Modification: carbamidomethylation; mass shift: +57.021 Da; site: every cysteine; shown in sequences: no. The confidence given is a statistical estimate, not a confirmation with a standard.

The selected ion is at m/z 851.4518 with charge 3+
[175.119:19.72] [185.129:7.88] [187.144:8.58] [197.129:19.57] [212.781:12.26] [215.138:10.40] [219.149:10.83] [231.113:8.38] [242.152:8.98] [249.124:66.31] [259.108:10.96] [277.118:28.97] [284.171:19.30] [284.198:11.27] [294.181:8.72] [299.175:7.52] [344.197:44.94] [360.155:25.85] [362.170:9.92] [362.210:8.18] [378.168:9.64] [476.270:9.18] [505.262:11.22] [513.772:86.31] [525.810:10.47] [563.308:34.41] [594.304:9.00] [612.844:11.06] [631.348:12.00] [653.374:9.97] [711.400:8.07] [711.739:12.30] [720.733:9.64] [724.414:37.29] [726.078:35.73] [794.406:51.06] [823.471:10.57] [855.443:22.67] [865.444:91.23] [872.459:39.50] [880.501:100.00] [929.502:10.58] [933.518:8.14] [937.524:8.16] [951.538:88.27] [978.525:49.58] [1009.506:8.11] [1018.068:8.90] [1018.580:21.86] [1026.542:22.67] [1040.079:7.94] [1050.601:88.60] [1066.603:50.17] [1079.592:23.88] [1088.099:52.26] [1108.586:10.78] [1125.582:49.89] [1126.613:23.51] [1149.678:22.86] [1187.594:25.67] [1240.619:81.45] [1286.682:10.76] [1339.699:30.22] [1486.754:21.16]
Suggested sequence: EFTPPVQAAYQK[Carbamyl]VVAGVANALAHK (80%); or [Carbamyl]-EFTPPVQAAYQKVVAGVANALAHK (5%)
The fragments leave the site open.
Source protein: Hemoglobin subunit beta (HBB, P68871); Protein positions: 122-145; Protein's organism: Homo sapiens
Fragment ions (first sequence): int AL 185.129, int PV 197.129, a(2) 249.124, b(2)-18 259.108, b(2) 277.118, y(2) 284.171, int PPV 294.181, b(3)-18 360.155, b(3) 378.168, y(10)^2 476.270, y(11)^2 525.810, y(6) 653.374, y(7) 724.414, y(8) 823.471, b(16)^2 865.444, y(9) 880.501, y(10) 951.538, y(11) 1050.601, y(21)-17^2 1079.592, y(21)^2 1088.099, y(12) 1149.678

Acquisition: Derived from Homo sapiens. Experimental condition: material: lung tissue; clinical group: lung adenocarcinoma tumor; method: nanoLC-MS/MS, Q Exactive Plus, data-dependent, label-free. Enzymatic digestion was performed using trypsin. Fragmentation used: HCD.